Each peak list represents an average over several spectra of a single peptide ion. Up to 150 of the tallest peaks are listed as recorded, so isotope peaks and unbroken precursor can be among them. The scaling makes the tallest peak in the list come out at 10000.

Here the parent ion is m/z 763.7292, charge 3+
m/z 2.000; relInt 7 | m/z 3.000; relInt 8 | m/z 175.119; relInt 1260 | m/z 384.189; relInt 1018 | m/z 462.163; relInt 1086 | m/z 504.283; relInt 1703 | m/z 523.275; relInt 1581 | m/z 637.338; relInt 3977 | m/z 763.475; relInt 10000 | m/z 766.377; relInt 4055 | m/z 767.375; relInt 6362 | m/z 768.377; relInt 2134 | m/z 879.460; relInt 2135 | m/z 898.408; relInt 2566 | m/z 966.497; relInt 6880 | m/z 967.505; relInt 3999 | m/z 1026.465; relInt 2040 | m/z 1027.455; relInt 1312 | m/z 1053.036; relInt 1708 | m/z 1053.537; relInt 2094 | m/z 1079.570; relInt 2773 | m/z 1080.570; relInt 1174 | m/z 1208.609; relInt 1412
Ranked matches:
#1 ALPPEAQLMMQLSIENGYKR (0.90)
Monoisotopic mass: 2288.1657 Da; Bond coverage: 7 of 19; Protein's organism: Escherichia coli; Order not fixed by the main ion series: A1-L2, P3-Q11, N16-K19
Assigned peaks: {"175.119": "y1", "637.338": "y5", "766.377": "y6", "879.460": "y7", "966.497": "y8", "1079.570": "y9", "1053.036": "y18^2+", "967.505": "y8 isotope", "1053.537": "y18^2+ isotope", "1080.570": "y9 isotope"}

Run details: Species sampled: Escherichia coli. Fragmentation | HCD.